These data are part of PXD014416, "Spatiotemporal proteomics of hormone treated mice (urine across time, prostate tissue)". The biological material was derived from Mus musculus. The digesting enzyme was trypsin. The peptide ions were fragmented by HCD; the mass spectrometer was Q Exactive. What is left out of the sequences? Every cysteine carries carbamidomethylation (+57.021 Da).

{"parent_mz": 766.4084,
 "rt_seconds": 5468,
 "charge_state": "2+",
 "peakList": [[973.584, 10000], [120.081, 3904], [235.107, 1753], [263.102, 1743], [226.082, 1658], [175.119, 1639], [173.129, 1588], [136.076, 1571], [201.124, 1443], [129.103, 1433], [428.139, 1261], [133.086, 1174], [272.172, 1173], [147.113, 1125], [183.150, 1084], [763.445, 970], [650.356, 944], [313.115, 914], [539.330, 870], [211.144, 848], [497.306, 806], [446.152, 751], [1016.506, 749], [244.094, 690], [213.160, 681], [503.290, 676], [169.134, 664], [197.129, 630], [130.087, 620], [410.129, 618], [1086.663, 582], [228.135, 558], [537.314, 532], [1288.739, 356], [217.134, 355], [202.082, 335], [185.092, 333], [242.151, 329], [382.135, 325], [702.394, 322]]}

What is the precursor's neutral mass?
It comes to 1530.802 Da, via (m/z − 1.00728) × 2.

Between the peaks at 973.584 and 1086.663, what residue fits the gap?
The interval measures 113.079 and matches leucine or isoleucine (L/I), residue mass 113.084.

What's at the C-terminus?
R (arginine).

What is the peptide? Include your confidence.
ENSDIPILFSLQR - 99%

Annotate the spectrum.
immonium F at 120.081, int SL-CO at 173.129, y1 at 175.119, int IP-CO at 183.150, int SL at 201.124, int NS at 202.082, int IP at 211.144, b2-H2O at 226.082, int FS at 235.107, int LQ at 242.151, b2 at 244.094, b3-H2O at 313.115, b4-H2O at 428.139, b4 at 446.152, y4 at 503.290, y5 at 650.356, y6 at 763.445, y8 at 973.584, y9 at 1086.663, y11 at 1288.739

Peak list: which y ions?
y1, y4, y5, y6, y8, y9 and y11.

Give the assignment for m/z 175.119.
The peak at m/z 175.119 belongs to y1, i.e. the last residue (R), charge 1+.

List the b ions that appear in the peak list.
b2 and b4.

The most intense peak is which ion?
At m/z 973.584 the ion is y8, which denotes the last 8 residues (PILFSLQR), charge 1+.